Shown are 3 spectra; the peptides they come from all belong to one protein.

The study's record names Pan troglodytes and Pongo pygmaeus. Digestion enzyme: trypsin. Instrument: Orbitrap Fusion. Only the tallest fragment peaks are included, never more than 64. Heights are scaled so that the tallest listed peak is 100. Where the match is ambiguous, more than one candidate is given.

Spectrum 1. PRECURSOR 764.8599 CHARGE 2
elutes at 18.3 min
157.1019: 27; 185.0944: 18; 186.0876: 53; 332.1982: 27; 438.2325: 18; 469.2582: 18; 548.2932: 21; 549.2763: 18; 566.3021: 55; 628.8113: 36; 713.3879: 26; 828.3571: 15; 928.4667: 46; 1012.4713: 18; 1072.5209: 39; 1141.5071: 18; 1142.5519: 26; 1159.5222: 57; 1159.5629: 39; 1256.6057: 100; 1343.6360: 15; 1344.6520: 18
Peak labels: 185.0944 [internal-SP] | 186.0876 [b(2)] | 332.1982 [y(3)] | 469.2582 [y(4)] | 549.2763 [y(5)-NH3] | 566.3021 [y(5)] | 628.8113 [y(12)^2] | 928.4667 [y(8)] | 1072.5209 [y(10)] | 1159.5629 [y(11)] | 1256.6057 [y(12)] | 1343.6360 [y(13)]
Call: GQSPSGSSQFPHGQK (0.99)

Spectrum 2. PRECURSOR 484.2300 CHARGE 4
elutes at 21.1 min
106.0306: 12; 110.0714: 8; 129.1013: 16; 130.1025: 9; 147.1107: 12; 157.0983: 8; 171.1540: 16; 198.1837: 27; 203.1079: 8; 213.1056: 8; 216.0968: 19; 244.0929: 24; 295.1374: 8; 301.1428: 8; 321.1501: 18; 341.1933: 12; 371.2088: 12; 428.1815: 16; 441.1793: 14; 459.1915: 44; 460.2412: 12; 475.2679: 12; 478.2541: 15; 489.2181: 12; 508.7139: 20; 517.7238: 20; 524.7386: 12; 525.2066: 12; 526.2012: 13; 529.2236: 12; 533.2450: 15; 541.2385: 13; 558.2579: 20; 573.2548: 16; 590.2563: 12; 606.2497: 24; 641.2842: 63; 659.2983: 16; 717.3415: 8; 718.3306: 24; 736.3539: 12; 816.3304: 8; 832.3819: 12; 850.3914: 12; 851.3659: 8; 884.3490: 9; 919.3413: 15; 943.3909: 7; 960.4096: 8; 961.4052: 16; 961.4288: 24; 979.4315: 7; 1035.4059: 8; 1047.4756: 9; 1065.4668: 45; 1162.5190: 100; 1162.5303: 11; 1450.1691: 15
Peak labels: 110.0714 [imm. H] | 129.1013 [y(1)-H2O] | 147.1107 [y(1)] | 216.0968 [b(2)] | 244.0929 [internal-QD] | 341.1933 [y(3)] | 441.1793 [b(4)-H2O] | 459.1915 [b(4)] | 460.2412 [y(4)-H2O] | 478.2541 [y(4)] | 533.2450 [y(9)^2] | 558.2579 [b(5)] | 573.2548 [y(10)-NH3^2] | 641.2842 [b(6)-H2O] | 659.2983 [b(6)] | 717.3415 [y(6)-H2O] | 718.3306 [y(6)-NH3] | 832.3819 [y(7)-H2O] | 850.3914 [y(7)] | 960.4096 [y(8)-H2O] | 961.4052 [y(8)-NH3] | 1047.4756 [y(9)-H2O] | 1065.4668 [y(9)] | 1162.5190 [y(10)]
Call: SQDQVTIPSQDQEHGHK (0.99)

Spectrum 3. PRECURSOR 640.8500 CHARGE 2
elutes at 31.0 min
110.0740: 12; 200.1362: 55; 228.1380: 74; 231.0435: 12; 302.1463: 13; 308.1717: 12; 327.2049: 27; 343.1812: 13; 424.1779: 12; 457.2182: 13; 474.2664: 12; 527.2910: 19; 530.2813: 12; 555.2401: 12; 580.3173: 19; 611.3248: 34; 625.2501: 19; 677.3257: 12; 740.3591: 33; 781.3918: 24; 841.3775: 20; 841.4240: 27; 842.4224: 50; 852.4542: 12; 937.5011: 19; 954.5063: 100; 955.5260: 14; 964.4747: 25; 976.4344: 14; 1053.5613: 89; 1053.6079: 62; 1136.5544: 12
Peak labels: 110.0740 [imm. H] | 200.1362 [a(2)] | 228.1380 [b(2)] | 327.2049 [b(3)] | 474.2664 [y(4)] | 527.2910 [y(9)^2] | 611.3248 [y(5)] | 740.3591 [y(6)] | 841.4240 [y(7)] | 954.5063 [y(8)] | 1053.5613 [y(9)]
Call: NIVITEHEVAR (0.99)

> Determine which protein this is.
Semenogelin-2 (SEMG2, P0C7A5, Pongo pygmaeus).

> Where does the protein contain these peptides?
GQSPSGSSQFPHGQK (30-44), SQDQVTIPSQDQEHGHK (445-461), NIVITEHEVAR (554-564).

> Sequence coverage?
Coverage = 43/581 residues = 7%.